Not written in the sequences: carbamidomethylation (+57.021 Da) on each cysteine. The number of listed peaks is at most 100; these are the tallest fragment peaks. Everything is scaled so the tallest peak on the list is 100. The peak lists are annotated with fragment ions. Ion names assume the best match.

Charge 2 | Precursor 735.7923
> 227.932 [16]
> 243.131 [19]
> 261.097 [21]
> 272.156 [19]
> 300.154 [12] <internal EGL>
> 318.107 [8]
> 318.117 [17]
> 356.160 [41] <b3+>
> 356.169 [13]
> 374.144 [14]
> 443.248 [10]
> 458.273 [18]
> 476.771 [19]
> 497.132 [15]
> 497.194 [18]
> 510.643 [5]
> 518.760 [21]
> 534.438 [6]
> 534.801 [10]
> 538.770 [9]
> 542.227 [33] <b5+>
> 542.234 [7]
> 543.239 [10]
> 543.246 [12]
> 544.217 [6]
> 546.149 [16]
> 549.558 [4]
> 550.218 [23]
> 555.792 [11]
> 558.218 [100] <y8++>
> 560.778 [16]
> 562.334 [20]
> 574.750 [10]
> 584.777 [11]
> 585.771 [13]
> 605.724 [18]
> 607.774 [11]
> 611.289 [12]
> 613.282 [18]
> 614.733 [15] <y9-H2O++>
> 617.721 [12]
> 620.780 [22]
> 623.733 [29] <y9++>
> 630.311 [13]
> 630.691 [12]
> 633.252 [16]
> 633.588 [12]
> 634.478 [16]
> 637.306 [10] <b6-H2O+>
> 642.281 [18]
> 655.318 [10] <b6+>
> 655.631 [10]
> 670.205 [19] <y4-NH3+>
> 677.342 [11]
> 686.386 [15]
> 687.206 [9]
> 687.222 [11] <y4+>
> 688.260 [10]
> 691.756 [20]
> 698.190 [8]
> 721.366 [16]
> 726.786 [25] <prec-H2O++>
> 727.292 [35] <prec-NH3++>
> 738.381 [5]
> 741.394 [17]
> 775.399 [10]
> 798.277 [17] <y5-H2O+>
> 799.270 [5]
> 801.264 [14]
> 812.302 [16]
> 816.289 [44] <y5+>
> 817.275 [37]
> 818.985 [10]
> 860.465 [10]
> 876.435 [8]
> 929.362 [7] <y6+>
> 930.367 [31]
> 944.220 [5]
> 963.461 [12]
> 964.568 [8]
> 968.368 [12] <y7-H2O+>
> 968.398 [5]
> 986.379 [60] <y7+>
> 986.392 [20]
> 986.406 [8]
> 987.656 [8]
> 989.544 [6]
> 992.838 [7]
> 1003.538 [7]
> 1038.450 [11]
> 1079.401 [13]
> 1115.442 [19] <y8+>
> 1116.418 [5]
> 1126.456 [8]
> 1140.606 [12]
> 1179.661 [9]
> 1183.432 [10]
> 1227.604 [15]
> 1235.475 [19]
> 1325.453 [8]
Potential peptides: {"(-17.03)-QLMEGLEY(+79.97)CHK": 0.99}
PTMs: cyclisation to pyroglutamate on the N-terminus and phosphorylation on Y8
Calculated monoisotopic mass: 1469.5720 Da
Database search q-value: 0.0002
Protein match: Cyclin-dependent kinase 12 (CDK12, Q9NYV4)
Protein's organism: Homo sapiens
Neutral mass: 1469.570 Da
Order taken from the database: Q1-L2, Y8-K11

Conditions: Species of origin: Homo sapiens. HEK293T cells expressing GFP-fused SRC kinase domain variants were compared with GFP-only control cells. Phosphopeptides were enriched and analysed by phosphoproteomics to study the effects of the variants. Experimental condition: strain: HEK293T; material: cell lysate; extract: TiO2 phosphopeptide enrichment. Proteolysis: trypsin.